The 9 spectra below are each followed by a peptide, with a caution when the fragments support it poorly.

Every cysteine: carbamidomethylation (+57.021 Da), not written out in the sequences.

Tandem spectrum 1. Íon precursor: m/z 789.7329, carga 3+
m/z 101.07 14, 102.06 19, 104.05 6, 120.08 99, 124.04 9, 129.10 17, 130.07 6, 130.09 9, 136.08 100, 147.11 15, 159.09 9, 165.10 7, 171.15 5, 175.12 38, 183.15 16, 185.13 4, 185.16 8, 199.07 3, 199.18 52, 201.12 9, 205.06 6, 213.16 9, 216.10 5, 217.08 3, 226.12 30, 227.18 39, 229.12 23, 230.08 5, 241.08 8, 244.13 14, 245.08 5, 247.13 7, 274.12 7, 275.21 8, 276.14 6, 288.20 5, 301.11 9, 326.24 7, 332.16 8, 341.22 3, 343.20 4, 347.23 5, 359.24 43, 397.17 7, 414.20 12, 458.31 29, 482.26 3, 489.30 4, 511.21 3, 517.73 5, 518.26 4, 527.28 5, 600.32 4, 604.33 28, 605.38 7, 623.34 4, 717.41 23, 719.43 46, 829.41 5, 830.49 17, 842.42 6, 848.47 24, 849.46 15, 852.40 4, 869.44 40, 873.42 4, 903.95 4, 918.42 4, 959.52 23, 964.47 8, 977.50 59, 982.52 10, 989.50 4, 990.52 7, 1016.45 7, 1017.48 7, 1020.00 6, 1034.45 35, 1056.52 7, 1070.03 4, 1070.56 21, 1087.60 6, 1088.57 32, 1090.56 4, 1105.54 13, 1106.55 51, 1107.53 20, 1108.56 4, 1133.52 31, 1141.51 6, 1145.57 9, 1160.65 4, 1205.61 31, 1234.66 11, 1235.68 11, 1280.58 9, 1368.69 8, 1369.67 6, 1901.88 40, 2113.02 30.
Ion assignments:
immonium F	120.08
b9	1034.45
b10	1133.52
int AAT-H2O	226.12
y6	604.33
y9	959.52
y7	717.41
y10-NH3	1070.56
a1	102.06
y1-H2O	129.10
y8	830.49
y1	147.11
int AAT	244.13
immonium Q	101.07
y11	1234.66
y4-NH3(2+)	201.12
y1-NH3	130.09
b11	1280.58
int PFS	332.16
b9-H2O	1016.45
y10	1087.60
y3	347.23
b2	245.08
b9(2+)	517.73
y5	489.30
int FQEL	518.26
b15-H2O(2+)	873.42
a2	217.08
Proposed sequence: EDSSRPFSQVFQELIDAATVK
Confidence in the match: secure

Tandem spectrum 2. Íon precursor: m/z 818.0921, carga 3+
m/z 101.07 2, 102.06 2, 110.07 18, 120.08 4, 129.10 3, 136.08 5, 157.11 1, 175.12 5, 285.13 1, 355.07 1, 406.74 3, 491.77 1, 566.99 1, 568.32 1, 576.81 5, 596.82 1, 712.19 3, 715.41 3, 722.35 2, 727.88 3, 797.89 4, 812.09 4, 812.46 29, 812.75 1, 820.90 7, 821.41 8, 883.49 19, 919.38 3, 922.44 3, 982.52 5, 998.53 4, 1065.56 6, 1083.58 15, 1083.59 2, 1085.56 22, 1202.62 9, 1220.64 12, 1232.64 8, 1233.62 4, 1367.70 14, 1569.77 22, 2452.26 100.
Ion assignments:
prec	2452.26
y7	812.46
b13	1569.77
y8	883.49
immonium H	110.07
y12-NH3	1367.70
b14(2+) iso1	821.41
b14(2+)	820.90
y1	175.12
prec-H2O(3+)	812.09
y6	715.41
y7(2+)	406.74
immonium E	102.06
immonium Q	101.07
y1-H2O	157.11
Proposed sequence: HVIM[+15.9949]KSDLQDTREAPQEVLAR
Confidence in the match: uncertain

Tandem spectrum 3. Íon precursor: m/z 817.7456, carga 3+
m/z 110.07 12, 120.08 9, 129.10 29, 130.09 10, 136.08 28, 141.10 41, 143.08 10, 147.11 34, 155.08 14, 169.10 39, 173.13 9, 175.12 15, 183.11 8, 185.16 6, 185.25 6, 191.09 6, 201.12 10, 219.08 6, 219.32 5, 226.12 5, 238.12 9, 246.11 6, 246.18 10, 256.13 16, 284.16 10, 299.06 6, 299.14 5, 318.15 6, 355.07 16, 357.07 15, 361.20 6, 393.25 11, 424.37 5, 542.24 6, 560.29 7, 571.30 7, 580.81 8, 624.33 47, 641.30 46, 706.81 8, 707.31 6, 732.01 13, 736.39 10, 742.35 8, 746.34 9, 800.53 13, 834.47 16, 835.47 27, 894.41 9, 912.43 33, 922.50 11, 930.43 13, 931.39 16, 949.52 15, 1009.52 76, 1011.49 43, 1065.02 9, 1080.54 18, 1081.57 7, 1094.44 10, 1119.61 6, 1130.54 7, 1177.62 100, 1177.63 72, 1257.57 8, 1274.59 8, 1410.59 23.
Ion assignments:
y11	1177.62
y9	1009.52
b6	641.30
b10-H2O	1011.49
int PA-CO	141.10
int PA	169.10
y1	147.11
b9-H2O	912.43
y1-H2O	129.10
y7	835.47
int SPA	256.13
b9	930.43
immonium H	110.07
y3	393.25
y8	922.50
y2	246.18
int VT	201.12
y1-NH3	130.09
int VT-CO	173.13
int SPA-H2O	238.12
immonium F	120.08
b13	1274.59
y11-NH3(2+)	580.81
b7	742.35
int VT-H2O	183.11
b11	1130.54
b5	542.24
b2	219.08
int TGS	246.11
int MSV	318.15
a2	191.09
Proposed sequence: SMSVHVTSTVTGSPASSTNNLFVK
Confidence in the match: secure

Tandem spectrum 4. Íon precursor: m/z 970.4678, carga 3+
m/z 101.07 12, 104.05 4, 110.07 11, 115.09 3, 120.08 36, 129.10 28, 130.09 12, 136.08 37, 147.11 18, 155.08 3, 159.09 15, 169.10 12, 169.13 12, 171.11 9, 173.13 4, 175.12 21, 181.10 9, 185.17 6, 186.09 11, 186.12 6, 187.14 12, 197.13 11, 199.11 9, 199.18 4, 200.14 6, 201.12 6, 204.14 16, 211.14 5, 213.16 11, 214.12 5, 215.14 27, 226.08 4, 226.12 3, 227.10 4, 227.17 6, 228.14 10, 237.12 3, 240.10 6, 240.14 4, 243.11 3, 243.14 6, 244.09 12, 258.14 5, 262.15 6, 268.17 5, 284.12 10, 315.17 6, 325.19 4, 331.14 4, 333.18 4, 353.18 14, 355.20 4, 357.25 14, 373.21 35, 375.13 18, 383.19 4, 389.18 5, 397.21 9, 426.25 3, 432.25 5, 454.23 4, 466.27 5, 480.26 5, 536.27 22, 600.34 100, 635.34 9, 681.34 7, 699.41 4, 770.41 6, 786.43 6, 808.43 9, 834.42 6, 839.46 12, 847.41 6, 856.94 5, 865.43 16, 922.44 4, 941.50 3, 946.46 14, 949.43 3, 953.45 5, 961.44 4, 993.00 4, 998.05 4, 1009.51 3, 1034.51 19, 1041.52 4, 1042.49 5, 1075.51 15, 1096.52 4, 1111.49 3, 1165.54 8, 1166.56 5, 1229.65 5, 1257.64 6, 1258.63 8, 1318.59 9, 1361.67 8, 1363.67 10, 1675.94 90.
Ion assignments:
y6	600.34
immonium F	120.08
int ASTL	373.21
y1-H2O	129.10
y1	147.11
b3	375.13
y2	204.14
y10	1075.51
y9	946.46
y1-NH3	130.09
int PAVE	397.21
y12	1318.59
y2-H2O	186.12
y8	786.43
y5-H2O(2+)	243.14
y3-H2O	315.17
int VAS	258.14
y4	432.25
int VPA	268.17
int PAVEG	454.23
y7	699.41
int SVPA	355.20
int VAS-H2O	240.14
y3	333.18
Proposed sequence: VDCVASTLTSFPTLVNEECSVPAVEGK
Confidence in the match: probable

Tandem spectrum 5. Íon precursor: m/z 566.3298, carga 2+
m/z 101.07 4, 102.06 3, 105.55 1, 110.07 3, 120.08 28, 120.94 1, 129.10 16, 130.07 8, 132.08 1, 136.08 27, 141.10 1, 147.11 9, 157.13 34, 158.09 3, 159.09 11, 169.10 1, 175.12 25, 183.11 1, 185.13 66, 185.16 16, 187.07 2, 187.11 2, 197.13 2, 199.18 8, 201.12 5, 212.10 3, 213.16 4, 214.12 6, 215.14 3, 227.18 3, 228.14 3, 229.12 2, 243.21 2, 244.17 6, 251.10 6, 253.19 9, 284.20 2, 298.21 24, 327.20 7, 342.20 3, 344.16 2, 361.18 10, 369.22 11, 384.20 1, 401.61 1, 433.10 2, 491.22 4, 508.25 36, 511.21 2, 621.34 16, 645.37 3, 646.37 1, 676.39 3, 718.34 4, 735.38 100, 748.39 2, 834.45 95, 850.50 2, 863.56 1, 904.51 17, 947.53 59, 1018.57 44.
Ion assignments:
y6	735.38
y7	834.45
b2	185.13
y8	947.53
y9	1018.57
y4	508.25
a2	157.13
immonium F	120.08
y1	175.12
b3	298.21
y5	621.34
int IV-CO	185.16
y3	361.18
int IVN	327.20
int VN	214.12
int IV	213.16
y4-NH3	491.22
immonium E	102.06
int NL	228.14
y1-NH3	158.09
y3-NH3	344.16
int GE	187.07
int AIV	284.20
Proposed sequence: IAIVNLFGER
Confidence in the match: secure

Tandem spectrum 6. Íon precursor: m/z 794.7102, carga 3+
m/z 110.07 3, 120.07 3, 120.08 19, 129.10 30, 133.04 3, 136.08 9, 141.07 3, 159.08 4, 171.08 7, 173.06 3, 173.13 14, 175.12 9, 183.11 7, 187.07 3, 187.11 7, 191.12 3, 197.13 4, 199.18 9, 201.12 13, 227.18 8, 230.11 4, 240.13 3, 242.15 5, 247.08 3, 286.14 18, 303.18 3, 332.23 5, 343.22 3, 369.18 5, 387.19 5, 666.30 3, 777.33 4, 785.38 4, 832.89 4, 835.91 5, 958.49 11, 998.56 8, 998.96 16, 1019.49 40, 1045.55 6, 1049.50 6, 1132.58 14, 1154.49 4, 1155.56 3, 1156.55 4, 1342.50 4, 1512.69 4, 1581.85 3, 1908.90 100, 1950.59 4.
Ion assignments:
y18	1908.90
y10	1019.49
y1-H2O	129.10
immonium F	120.08
b3	286.14
y11	1132.58
int VT-CO	173.13
int VT	201.12
y2-NH3	187.11
int VT-H2O	183.11
b4	387.19
y3	332.23
b4-H2O	369.18
a2	159.08
y16(2+)	832.89
immonium C(cam)	133.04
b2	187.07
Proposed sequence: ADVTSPFGSCEVISGEDEGLKGK
Confidence in the match: probable

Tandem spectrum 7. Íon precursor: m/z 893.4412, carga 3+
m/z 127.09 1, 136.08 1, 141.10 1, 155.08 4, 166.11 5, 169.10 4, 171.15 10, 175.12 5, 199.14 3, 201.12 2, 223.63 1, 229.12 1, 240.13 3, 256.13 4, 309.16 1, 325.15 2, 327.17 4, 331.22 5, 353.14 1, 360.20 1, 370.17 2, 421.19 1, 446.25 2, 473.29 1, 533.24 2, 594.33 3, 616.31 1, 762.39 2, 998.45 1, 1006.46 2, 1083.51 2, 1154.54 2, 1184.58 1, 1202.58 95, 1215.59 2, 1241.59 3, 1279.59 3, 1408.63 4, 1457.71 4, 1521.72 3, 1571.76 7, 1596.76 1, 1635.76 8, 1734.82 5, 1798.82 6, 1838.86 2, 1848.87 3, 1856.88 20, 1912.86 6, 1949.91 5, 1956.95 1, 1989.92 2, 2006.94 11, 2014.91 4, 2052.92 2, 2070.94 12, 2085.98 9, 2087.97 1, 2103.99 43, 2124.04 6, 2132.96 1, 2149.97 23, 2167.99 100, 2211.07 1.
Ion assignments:
y20	1856.88
y23	2124.04
y1	175.12
y17-H2O	1521.72
y13	1241.59
y12	1154.54
y20-H2O	1838.86
y11	1083.51
a2	201.12
y18	1596.76
y4	360.20
b2	229.12
y24	2211.07
immonium Y	136.08
y5	473.29
Proposed sequence: VEPAASPAVPYGAGGISAGGMNNHLGGAR
Confidence in the match: probable

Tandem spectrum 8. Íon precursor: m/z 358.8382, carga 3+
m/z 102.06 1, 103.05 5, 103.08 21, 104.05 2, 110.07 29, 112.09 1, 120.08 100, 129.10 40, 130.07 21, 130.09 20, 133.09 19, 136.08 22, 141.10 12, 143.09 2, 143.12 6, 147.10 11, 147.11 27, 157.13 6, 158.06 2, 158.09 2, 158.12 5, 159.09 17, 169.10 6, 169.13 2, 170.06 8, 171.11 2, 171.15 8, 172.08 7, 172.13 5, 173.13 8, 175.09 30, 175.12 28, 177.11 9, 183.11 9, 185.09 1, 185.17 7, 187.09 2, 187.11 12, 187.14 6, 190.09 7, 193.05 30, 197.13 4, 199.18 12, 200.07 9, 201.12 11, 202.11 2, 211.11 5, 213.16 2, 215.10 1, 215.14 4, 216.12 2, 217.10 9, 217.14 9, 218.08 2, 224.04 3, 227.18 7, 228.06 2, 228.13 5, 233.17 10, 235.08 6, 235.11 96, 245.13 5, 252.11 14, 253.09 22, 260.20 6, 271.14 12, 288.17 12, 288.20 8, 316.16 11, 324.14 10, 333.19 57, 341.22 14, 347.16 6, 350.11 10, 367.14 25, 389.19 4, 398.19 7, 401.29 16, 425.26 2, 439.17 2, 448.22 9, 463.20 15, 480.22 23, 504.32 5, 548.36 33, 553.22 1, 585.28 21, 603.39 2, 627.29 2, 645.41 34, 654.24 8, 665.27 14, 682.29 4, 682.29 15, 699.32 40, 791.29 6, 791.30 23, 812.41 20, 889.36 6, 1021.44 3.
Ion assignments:
immonium F	120.08
a2	235.11
y2	333.19
y5	699.32
y1-H2O	129.10
immonium H	110.07
y1	147.11
int NHD	367.14
int LNHD	480.22
y4	585.28
y6	812.41
y1-NH3	130.09
immonium W	159.09
y5-NH3	682.29
y2-NH3	316.16
y3	448.22
y6-NH3(2+)	398.19
b5	627.29
int HDW	439.17
int NHDW	553.22
Proposed sequence: DFLNHDWK
Confidence in the match: secure

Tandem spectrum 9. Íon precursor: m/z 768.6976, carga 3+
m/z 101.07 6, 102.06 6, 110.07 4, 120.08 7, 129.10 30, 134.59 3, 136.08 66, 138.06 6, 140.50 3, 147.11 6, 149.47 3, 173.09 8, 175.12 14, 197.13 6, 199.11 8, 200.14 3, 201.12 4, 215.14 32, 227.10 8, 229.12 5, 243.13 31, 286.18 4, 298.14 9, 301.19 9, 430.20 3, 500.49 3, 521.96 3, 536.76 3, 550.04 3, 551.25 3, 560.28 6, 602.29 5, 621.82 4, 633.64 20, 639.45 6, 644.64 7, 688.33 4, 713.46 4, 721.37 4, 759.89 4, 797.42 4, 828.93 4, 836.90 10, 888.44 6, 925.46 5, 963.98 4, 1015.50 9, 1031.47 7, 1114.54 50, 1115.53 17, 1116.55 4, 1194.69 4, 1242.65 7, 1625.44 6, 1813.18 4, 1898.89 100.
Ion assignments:
y17	1898.89
immonium Y	136.08
y10	1114.54
a2	215.14
b2	243.13
y17(3+)	633.64
y1	175.12
y15(2+)	836.90
int PEA	298.14
int PE-CO	199.11
int PE	227.10
y11	1242.65
y18(2+)	1031.47
immonium Q	101.07
a1	102.06
y8	888.44
int EV	229.12
int EV-CO	201.12
y11(2+)	621.82
y13(2+)	721.37
Proposed sequence: ELYPEACAQKPEGELGEVER
Confidence in the match: probable

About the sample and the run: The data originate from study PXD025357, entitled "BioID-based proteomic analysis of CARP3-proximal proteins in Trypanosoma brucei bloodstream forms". Derived from Trypanosoma brucei. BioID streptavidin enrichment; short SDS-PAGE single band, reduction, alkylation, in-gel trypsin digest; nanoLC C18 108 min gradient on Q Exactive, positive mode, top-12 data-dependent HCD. For digestion, trypsin was used. Source instrument: Q Exactive. Fragment peaks have been charge-reduced to 1+ wherever their charge could be determined.